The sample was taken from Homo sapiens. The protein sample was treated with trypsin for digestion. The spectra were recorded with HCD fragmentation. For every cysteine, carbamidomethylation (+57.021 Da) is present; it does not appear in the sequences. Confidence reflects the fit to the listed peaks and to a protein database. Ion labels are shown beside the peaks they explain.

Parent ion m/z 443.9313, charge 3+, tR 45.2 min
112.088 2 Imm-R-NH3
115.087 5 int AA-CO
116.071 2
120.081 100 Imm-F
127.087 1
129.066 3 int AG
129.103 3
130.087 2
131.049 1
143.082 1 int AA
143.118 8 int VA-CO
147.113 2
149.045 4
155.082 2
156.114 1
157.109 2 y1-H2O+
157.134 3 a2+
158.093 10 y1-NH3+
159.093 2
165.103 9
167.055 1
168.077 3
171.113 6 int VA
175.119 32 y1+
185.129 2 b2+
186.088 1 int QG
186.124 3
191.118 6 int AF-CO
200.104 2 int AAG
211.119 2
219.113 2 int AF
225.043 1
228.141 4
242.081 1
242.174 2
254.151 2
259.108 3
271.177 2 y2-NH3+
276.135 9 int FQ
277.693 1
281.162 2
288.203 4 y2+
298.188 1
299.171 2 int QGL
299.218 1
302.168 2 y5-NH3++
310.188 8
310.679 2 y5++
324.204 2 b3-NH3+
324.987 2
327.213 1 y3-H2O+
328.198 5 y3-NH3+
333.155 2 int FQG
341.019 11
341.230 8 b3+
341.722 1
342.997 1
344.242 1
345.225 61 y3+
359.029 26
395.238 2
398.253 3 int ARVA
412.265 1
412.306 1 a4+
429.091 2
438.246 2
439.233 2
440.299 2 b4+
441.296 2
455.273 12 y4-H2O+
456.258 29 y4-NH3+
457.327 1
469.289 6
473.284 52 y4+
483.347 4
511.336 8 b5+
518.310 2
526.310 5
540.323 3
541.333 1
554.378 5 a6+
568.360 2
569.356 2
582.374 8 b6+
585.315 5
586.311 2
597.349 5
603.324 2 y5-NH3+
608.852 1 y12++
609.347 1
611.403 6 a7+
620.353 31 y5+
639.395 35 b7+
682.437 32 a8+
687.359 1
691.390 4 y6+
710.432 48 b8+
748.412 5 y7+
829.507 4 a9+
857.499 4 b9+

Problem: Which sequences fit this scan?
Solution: LARVAAGAFQGLR [99%]

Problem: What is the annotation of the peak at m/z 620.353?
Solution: The peak at m/z 620.353 is the ion y5+, which here means the last 5 residues (FQGLR), charge 1+.

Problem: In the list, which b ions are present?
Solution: b2, b3, b4, b5, b6, b7, b8 and b9.

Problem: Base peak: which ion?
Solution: The signal at m/z 120.081 is annotated Imm-F: the immonium ion of phenylalanine.

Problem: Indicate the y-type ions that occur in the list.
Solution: y1, y2, y3, y4, y5, y6, y7 and y12.